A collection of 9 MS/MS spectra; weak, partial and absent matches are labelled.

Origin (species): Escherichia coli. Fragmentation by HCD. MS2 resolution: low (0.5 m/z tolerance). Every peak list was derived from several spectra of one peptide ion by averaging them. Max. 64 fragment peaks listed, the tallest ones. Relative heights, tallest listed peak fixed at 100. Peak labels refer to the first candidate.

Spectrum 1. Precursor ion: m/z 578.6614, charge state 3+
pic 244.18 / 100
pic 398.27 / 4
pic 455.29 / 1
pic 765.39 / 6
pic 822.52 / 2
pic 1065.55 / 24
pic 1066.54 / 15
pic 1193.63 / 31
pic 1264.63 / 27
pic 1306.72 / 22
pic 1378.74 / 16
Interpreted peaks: y2 at 244.18 | y4-NH3 at 455.29
Putative IDs:
1. IAQSGRPGPVWIDIPK (tentative, 60%)
2. anything else (tentative, 40%)

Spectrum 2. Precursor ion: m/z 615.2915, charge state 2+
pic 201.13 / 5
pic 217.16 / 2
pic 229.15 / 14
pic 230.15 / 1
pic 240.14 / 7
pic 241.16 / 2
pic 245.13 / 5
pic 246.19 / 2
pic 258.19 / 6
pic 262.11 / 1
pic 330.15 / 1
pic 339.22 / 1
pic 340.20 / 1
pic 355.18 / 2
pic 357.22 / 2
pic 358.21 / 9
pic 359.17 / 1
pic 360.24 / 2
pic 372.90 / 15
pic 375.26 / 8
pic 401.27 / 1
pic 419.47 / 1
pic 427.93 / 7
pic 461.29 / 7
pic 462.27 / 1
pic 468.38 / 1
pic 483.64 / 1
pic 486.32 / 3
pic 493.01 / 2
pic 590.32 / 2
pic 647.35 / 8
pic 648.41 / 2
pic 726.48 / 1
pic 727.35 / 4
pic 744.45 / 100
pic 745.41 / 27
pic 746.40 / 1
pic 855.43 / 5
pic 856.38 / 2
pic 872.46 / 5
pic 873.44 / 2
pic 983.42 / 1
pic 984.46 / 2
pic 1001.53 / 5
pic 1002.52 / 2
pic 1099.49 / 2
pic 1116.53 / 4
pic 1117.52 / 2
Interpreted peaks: a2 at 201.13 | b2 at 229.15 | b3 at 358.21 | b3 isotope at 359.17 | y3 at 360.24 | y7++ at 372.90 | y8-H2O++ at 427.93 | y4 at 461.29 | y4 isotope at 462.27 | b4 at 486.32 | y6 at 647.35 | y6 isotope at 648.41 | y7-NH3 at 727.35 | y7 at 744.45 | y7 isotope at 745.41 | y8-NH3 at 855.43 | y8-NH3 isotope at 856.38 | y8 at 872.46 | y8 isotope at 873.44 | y9 at 1001.53 | y9 isotope at 1002.52 | y10 at 1116.53 | y10 isotope at 1117.52
Putative IDs:
1. LDEQPGETNAR (confident, 99%)
Bond coverage: 7 of 10
Taxon: Escherichia coli

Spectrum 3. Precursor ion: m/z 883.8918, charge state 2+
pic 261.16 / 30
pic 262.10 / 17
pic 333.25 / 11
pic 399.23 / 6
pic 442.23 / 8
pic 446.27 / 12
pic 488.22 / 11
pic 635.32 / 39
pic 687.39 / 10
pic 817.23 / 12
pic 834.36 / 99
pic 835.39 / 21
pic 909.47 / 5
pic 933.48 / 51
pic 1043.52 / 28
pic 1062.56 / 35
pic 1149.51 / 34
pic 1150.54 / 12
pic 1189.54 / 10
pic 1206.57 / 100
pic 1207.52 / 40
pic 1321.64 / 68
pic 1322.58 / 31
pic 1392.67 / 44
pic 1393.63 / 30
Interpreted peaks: b2 at 261.16 | b4 at 446.27 | y6 at 635.32 | b7-H2O at 687.39 | y8 at 834.36 | y8 isotope at 835.39 | y9 at 933.48 | y10 at 1062.56 | y11 at 1149.51 | y11 isotope at 1150.54 | y12-NH3 at 1189.54 | y12 at 1206.57 | y12 isotope at 1207.52 | y13 at 1321.64 | y13 isotope at 1322.58 | y14 at 1392.67 | y14 isotope at 1393.63
Putative IDs:
1. IFNADGSEVAQC[Carbamidomethyl]GN[Deamidated]GAR (confident, 99%)
Bond coverage: 9 of 16
Taxon: Escherichia coli

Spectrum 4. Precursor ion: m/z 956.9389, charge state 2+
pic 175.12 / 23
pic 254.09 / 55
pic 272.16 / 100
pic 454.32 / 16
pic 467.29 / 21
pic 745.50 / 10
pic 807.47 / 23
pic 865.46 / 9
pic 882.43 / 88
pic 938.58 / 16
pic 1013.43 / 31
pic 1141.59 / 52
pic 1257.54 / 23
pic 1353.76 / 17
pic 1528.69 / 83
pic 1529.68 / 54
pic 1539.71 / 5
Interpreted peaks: y1 at 175.12 | b3-H2O at 254.09 | b3 at 272.16 | b5-H2O at 454.32 | y3 at 467.29 | y7-NH3 at 865.46 | y7 at 882.43 | y8 at 1013.43 | y9 at 1141.59 | y13 at 1528.69 | y13 isotope at 1529.68
Putative IDs:
1. AVTLSANDQMQSAEEYR (fairly confident, 90%)
Bond coverage: 7 of 16
Taxon: Escherichia coli

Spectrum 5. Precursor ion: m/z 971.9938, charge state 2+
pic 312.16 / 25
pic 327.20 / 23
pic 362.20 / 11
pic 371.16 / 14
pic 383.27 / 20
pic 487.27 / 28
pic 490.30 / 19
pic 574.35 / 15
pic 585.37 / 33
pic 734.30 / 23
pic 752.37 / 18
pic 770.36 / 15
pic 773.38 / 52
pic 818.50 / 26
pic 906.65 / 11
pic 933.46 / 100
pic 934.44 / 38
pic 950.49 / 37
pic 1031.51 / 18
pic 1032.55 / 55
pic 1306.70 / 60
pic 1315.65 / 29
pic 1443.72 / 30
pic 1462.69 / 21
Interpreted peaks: b4 at 371.16 | y4 at 487.27 | b7-H2O at 734.30 | b7 at 752.37 | y7 at 818.50 | y16-H2O++ at 906.65 | y11 at 1306.70 | a12 at 1315.65 | y12 at 1443.72
Putative IDs:
1. ISAVEHDQNMAFIQALR (fairly confident, 90%)
Bond coverage: 6 of 16
Taxon: Escherichia coli

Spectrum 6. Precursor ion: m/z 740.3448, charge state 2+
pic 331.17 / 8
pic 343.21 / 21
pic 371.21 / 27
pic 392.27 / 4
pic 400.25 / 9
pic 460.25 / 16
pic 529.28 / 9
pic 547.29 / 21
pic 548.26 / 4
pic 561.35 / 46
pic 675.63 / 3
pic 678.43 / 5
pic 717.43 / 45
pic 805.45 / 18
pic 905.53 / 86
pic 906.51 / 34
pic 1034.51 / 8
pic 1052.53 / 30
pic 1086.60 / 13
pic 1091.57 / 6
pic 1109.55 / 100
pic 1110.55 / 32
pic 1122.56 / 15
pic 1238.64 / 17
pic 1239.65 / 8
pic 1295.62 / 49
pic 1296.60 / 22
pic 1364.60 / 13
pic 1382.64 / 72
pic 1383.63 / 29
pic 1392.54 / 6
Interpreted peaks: a4 at 343.21 | b4 at 371.21 | a5 at 400.25 | y4 at 460.25 | a6 at 547.29 | y5 at 561.35 | y7 at 717.43 | y9 at 905.53 | y9 isotope at 906.51 | y10-H2O at 1034.51 | y10 at 1052.53 | y11-H2O at 1091.57 | y11 at 1109.55 | y11 isotope at 1110.55 | y12 at 1238.64 | y12 isotope at 1239.65 | y13 at 1295.62 | y13 isotope at 1296.60 | y14-H2O at 1364.60 | y14 at 1382.64 | y14 isotope at 1383.63
Putative IDs:
1. PSGEGFTSGVTNNGR (confident, 99%)
Bond coverage: 9 of 14
Taxon: Escherichia coli

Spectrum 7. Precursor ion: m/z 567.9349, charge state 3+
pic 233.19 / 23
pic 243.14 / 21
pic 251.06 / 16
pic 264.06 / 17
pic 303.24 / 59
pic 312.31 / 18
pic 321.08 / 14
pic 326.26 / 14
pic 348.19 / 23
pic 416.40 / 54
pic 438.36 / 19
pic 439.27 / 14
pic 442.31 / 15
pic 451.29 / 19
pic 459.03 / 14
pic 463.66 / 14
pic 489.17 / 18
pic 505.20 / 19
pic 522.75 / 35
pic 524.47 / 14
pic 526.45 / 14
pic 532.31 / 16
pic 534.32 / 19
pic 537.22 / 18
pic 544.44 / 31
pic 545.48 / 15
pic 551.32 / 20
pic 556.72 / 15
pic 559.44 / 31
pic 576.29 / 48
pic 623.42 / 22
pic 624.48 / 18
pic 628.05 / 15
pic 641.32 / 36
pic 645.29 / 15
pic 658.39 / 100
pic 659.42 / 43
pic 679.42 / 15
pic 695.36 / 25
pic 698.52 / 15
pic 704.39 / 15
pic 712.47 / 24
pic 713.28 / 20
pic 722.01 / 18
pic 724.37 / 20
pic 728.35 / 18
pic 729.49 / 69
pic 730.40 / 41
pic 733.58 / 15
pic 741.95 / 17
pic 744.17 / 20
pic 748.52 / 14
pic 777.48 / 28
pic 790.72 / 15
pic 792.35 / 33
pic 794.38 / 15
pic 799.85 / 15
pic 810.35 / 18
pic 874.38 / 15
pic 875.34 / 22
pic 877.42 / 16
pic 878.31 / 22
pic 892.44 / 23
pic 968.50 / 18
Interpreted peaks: a2 at 233.19 | b2-H2O at 243.14 | y3 at 303.24 | y4 at 416.40 | b4 at 505.20 | b9++ at 522.75 | y5 at 544.44 | y5 isotope at 545.48 | b5 at 576.29 | y6 at 658.39 | y6 isotope at 659.42 | a6 at 695.36 | y7-NH3 or y13-H2O++ at 712.47 | y7 at 729.49 | y7 isotope at 730.40 | b7-H2O at 792.35 | b7 at 810.35 | y8 at 892.44
Putative IDs:
1. M[Oxidation]LEDAFSYANQLGAR (confident, 99%)
Bond coverage: 8 of 14
Taxon: Escherichia coli

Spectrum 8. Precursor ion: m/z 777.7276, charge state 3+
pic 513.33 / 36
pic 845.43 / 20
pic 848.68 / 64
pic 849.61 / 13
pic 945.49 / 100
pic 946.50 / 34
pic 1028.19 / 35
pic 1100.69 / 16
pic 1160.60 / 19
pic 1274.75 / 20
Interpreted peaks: y4 at 513.33 | b7-H2O at 845.43 | y15++ at 848.68 | y8 at 945.49 | y8 isotope at 946.50 | y19++ at 1100.69 | b10 at 1160.60
Putative IDs:
1. MM[Oxidation]LEDARPSLLITTDDQLPR (leaning, 70%)
2. M[Oxidation]MLEDARPSLLITTDDQLPR (doubtful, 20%)
Too few site-determining ions to place the modification firmly.
Taxon: Escherichia coli

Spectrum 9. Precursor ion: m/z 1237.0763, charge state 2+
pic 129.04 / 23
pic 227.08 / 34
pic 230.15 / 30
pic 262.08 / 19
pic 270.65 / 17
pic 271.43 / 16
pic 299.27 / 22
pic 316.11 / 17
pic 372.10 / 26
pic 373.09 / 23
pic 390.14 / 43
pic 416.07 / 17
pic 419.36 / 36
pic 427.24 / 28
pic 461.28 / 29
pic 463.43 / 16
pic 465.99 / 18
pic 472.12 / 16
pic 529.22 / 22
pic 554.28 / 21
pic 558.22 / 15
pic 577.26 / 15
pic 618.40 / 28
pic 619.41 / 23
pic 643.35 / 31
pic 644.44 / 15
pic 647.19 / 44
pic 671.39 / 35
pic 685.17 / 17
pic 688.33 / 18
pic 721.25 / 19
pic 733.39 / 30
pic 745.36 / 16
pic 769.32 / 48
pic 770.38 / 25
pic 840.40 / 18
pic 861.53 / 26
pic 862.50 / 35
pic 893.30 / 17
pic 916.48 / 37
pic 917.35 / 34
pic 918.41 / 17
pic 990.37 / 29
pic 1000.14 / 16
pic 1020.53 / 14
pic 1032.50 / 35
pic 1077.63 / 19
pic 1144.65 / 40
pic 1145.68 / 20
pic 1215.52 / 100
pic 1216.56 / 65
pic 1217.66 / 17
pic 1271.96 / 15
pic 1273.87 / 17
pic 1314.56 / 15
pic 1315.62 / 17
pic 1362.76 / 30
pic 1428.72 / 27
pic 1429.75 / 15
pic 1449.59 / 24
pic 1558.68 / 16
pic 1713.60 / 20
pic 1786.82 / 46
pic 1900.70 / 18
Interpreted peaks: b2 at 129.04 | y2 at 262.08 | b4 at 299.27 | y3 at 390.14 | b5 at 427.24 | b7-NH3 at 671.39 | b7 at 688.33 | y6 at 769.32 | y6 isotope at 770.38 | y7 or b9 at 916.48 | y9 at 1144.65 | y9 isotope at 1145.68 | y10 at 1215.52 | y10 isotope at 1216.56 | y11 at 1314.56 | y12 at 1428.72 | y12 isotope at 1429.75
Putative IDs:
1. GAGLQFNPMENVALDFSYEQSR (confident, 99%)
Bond coverage: 11 of 21
Taxon: Escherichia coli